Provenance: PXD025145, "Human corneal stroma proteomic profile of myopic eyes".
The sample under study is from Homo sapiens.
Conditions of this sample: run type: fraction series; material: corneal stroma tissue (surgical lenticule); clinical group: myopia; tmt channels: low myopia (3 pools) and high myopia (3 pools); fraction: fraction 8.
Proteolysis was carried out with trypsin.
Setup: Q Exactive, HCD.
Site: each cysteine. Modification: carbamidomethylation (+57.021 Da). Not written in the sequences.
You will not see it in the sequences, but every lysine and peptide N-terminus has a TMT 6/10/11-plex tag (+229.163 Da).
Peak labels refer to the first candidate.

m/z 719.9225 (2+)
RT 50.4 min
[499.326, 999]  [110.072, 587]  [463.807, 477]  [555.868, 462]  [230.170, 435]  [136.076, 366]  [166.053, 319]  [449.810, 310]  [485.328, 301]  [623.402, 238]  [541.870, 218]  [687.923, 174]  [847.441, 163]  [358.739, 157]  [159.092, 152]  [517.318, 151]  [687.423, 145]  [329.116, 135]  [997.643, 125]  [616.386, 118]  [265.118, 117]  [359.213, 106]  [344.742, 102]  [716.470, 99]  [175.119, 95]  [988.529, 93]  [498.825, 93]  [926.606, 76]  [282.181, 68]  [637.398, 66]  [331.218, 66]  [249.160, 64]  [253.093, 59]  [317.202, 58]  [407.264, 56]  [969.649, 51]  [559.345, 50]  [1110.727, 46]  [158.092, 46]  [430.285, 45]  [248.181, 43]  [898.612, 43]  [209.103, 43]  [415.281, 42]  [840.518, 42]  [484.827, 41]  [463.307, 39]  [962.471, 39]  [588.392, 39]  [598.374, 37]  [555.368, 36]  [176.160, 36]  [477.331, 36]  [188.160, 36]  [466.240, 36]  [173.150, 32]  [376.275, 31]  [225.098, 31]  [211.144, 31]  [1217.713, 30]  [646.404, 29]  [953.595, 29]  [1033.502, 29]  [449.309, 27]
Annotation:
m/z 136.076: immonium Y
m/z 166.053: y1
m/z 211.144: int PL
m/z 230.170: cleaved tag
m/z 265.118: y2-CH4SO
m/z 282.181: int PLA
m/z 329.116: y2
m/z 331.218: a1
m/z 359.213: b1
m/z 463.807: b4^2
m/z 499.326: b5^2
m/z 555.868: b6^2
m/z 637.398: b7^2
m/z 687.923: precursor-CH4SO^2
m/z 716.470: b2
m/z 898.612: a4
m/z 926.606: b4
m/z 969.649: a5
m/z 997.643: b5
m/z 1110.727: b6
Putative IDs:
* EKPLALYM(ox), firm, 99%
PTMs: oxidation on M8
Theoretical neutral mass: 1437.8307 Da
Precursor mass error: -0.2 ppm
Share of listed intensity explained: 51%
Organism: Homo sapiens